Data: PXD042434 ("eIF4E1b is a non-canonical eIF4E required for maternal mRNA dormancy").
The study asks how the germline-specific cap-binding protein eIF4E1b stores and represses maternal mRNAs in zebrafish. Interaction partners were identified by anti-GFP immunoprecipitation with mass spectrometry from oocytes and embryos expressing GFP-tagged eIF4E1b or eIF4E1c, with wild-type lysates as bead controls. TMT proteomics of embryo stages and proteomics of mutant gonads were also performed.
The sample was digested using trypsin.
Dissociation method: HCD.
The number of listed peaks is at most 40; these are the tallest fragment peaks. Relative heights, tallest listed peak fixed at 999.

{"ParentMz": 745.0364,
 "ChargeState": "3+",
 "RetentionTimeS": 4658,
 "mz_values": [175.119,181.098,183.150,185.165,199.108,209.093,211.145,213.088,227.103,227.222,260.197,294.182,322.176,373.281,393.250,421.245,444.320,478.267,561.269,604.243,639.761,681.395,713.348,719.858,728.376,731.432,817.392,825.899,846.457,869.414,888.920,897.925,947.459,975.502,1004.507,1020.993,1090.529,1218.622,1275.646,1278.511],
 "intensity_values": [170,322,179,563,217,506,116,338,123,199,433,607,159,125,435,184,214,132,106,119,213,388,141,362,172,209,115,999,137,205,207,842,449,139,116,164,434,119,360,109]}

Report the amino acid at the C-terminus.
That is lysine (K).

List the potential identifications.
1) EPIVGSPDYGKDEDSAEALLK (very strong)

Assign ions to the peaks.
{"internal PI-CO": 183.15, "a2": 199.11, "b2-H2O": 209.09, "internal PI": 211.15, "internal PD": 213.09, "b2": 227.10, "y2": 260.20, "b3-H2O": 322.18, "y3": 373.28, "b4-H2O": 421.25, "y4": 444.32, "b5-H2O": 478.27, "internal PDYGK": 561.27, "y13++": 719.86, "y7": 731.43, "y15-NH3++": 817.39, "y15++": 825.90, "y8": 846.46, "y16++": 869.41, "y17-H2O++": 888.92, "y17++": 897.93, "y18++": 947.46, "y9": 975.50, "y10": 1090.53, "y11": 1218.62, "y12": 1275.65}

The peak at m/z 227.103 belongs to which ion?
The ion observed at m/z 227.103 is b2. It represents the first 2 residues (EP), charge 1+.

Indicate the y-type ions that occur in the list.
y2, y3, y4, y7, y8, y9, y10, y11, y12, y13, y15, y16, y17 and y18.

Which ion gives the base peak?
m/z 825.899 is due to y15++, that is, the last 15 residues (PDYGKDEDSAEALLK), charge 2+.